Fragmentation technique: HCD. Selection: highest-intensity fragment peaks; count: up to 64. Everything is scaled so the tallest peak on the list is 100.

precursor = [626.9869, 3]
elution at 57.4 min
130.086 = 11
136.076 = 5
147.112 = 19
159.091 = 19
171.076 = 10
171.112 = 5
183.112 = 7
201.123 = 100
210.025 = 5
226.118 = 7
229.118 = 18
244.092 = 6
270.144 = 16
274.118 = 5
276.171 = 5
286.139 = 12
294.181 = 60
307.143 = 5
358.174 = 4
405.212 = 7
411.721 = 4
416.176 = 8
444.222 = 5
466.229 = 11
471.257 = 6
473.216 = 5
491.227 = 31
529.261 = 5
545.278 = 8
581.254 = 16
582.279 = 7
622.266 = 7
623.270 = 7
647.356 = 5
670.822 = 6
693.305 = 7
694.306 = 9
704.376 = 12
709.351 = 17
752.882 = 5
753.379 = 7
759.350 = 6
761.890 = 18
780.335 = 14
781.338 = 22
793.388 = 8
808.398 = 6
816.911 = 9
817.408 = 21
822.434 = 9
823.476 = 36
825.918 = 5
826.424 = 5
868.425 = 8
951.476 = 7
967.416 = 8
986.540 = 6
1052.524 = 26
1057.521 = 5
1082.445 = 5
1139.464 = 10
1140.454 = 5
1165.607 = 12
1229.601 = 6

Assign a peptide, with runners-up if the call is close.
DLQN[Deamidated]NKITEIKDGDFK
Estimated probability: 0.90
Not ruled out: DLQNN[Deamidated]KITEIKDGDFK - 0.05
The doubt is over which residue is modified.

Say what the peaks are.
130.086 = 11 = y1-NH3
136.076 = 5 = ?
147.112 = 19 = y1
159.091 = 19 = ?
171.076 = 10 = ?
171.112 = 5 = ?
183.112 = 7 = ?
201.123 = 100 = a2
210.025 = 5 = ?
226.118 = 7 = ?
229.118 = 18 = b2
244.092 = 6 = internal QN[Deamidated]
270.144 = 16 = ?
274.118 = 5 = ?
276.171 = 5 = y2-H2O
286.139 = 12 = ?
294.181 = 60 = y2
307.143 = 5 = ?
358.174 = 4 = internal N[Deamidated]NK
405.212 = 7 = b7-H2O 2+
411.721 = 4 = y7 2+
416.176 = 8 = internal KDGD
444.222 = 5 = ?
466.229 = 11 = y4
471.257 = 6 = internal N[Deamidated]NKI
473.216 = 5 = ?
491.227 = 31 = ?
529.261 = 5 = b9 2+
545.278 = 8 = ?
581.254 = 16 = y5
582.279 = 7 = ?
622.266 = 7 = ?
623.270 = 7 = ?
647.356 = 5 = y11 2+
670.822 = 6 = ?
693.305 = 7 = ?
694.306 = 9 = ?
704.376 = 12 = y12 2+
709.351 = 17 = y6
752.882 = 5 = y13-H2O 2+
753.379 = 7 = y13-NH3 2+
759.350 = 6 = ?
761.890 = 18 = y13 2+
780.335 = 14 = ?
781.338 = 22 = ?
793.388 = 8 = b14 2+
808.398 = 6 = ?
816.911 = 9 = y14-H2O 2+
817.408 = 21 = y14-NH3 2+
822.434 = 9 = y7
823.476 = 36 = ?
825.918 = 5 = y14 2+
826.424 = 5 = y14 2+ isotope
868.425 = 8 = ?
951.476 = 7 = y8
967.416 = 8 = ?
986.540 = 6 = ?
1052.524 = 26 = y9
1057.521 = 5 = b9
1082.445 = 5 = ?
1139.464 = 10 = ?
1140.454 = 5 = ?
1165.607 = 12 = y10
1229.601 = 6 = ?